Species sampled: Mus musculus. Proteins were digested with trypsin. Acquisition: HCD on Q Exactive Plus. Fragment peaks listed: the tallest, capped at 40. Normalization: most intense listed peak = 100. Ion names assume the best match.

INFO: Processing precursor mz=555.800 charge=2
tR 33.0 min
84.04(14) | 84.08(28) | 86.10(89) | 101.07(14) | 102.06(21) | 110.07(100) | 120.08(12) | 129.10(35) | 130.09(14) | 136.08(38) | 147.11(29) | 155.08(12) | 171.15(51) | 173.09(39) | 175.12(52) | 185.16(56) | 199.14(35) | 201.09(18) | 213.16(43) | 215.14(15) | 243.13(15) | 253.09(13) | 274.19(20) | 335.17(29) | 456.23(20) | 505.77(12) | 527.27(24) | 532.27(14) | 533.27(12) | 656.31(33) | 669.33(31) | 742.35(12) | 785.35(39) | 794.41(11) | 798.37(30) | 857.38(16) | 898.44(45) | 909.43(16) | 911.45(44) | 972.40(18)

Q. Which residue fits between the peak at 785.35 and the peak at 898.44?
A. The distance between the peaks is 113.09, which fits the residue mass of leucine or isoleucine (L/I), 113.08.

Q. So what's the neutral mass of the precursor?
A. That works out to 1109.585 Da: (m/z − 1.00728) × 2.

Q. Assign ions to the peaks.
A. y(1) = 175.12; y(5) = 527.27; y(6) = 656.31; y(7) = 785.35; y(8) = 898.44; b(2) = 213.16; a(2) = 185.16; internal LE-CO = 215.14; internal LE = 243.13; imm E-H2O = 84.04; imm L/I = 86.10; imm E = 102.06; imm H = 110.07

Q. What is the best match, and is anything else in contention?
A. VLLEEGSAHR [probable, 95%]
Further peaks fit a co-eluting peptide: VVLEHEEVR (2+, m/z 555.30): b(2) = 199.14; y(2) = 274.19; y(4) = 532.27; y(5) = 669.33; y(6) = 798.37; y(7) = 911.45